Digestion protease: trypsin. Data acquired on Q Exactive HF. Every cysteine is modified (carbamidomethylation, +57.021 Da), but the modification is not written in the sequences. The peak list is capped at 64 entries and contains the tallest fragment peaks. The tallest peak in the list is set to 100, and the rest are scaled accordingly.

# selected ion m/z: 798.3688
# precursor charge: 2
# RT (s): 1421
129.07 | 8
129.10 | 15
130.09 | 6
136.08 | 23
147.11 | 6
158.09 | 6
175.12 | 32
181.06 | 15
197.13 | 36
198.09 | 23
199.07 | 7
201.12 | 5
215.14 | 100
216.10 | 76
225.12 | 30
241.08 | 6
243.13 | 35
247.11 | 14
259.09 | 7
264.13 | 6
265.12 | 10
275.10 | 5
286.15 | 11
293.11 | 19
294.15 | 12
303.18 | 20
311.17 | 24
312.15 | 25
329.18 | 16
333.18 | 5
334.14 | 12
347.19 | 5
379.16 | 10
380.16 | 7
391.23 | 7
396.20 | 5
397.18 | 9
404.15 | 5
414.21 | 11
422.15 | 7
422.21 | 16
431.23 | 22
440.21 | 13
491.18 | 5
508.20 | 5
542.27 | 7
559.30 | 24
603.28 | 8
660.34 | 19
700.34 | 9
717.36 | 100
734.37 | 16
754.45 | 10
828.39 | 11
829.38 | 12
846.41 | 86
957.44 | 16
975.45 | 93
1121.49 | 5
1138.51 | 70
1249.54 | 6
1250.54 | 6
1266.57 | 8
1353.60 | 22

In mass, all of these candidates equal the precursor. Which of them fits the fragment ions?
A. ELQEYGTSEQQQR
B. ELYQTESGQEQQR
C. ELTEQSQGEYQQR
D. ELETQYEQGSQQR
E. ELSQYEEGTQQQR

(E)
Matched b and y ions stand at 6 for A, 5 for B, 5 for C, 5 for D and 12 for E.

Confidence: 0.99
Annotation:
y1 +R 175.12
y2 +Q 303.18
y3 +Q 431.23
y4 +Q 559.30
y5 +T 660.34
y6 +G 717.36
y7 +E 846.41
y8 +E 975.45
y9 +Y 1138.51
y10 +Q 1266.57
y11 +S 1353.60
b2 +EL 243.13
y1-NH3 158.09
y2-NH3 286.15
y3-NH3 414.21
y4-NH3 542.27
y6-NH3 700.34
y7-H2O 828.39
y7-NH3 829.38
y8-H2O 957.44
y9-NH3 1121.49
y10-NH3 1249.54
b2-H2O 225.12
b3-H2O 312.15
b4-H2O 440.21
b5-H2O 603.28
a2 215.14
internal-SQ-H2O 198.09
internal-LS 201.12
internal-SQ 216.10
internal-EE-H2O 241.08
internal-EE 259.09
internal-YE-CO 265.12
internal-YE-H2O 275.10
internal-YE 293.11
internal-LSQ-H2O 311.17
internal-LSQ 329.18
internal-SQY 379.16
internal-SQYE 508.20
immonium Y 136.08
y10-NH3 iso1 1250.54